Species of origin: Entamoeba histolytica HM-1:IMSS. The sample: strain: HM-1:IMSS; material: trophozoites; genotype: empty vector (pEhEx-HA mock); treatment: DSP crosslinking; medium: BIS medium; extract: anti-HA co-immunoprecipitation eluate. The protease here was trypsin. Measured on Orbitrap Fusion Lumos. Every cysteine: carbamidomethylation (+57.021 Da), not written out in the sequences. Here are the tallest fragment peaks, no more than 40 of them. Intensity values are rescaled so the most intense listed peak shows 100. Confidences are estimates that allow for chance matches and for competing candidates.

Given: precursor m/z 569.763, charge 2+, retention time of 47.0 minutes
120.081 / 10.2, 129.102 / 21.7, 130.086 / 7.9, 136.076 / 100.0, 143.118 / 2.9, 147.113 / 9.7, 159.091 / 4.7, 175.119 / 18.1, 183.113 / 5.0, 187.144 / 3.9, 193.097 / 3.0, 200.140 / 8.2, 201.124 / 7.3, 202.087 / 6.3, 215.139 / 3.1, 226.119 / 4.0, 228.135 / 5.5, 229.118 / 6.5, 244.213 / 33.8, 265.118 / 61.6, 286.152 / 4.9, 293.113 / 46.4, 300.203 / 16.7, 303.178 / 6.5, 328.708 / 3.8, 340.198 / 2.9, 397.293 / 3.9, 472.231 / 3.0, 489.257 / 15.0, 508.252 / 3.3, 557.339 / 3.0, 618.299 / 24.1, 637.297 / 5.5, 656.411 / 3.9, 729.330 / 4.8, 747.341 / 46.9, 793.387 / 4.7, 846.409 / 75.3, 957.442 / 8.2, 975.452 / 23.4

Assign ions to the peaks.
136.076 imm. Y, 159.091 imm. W, 175.119 y(1), 201.124 EV-28 internal, 229.118 EV internal, 265.118 a(2), 286.152 y(2)-17, 293.113 b(2), 303.178 y(2), 472.231 y(3)-17, 489.257 y(3), 618.299 y(4), 729.330 y(5)-18, 747.341 y(5), 846.409 y(6), 957.442 y(7)-18, 975.452 y(7)

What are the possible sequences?
1. YEVEEWQR (very high)

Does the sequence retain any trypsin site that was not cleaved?
None.

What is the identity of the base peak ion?
The peak at m/z 136.076 is imm. Y: the immonium ion of tyrosine.

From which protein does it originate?
Oxysterol binding protein, putative (EHI_023470, C4LUQ6), residues 346 to 353.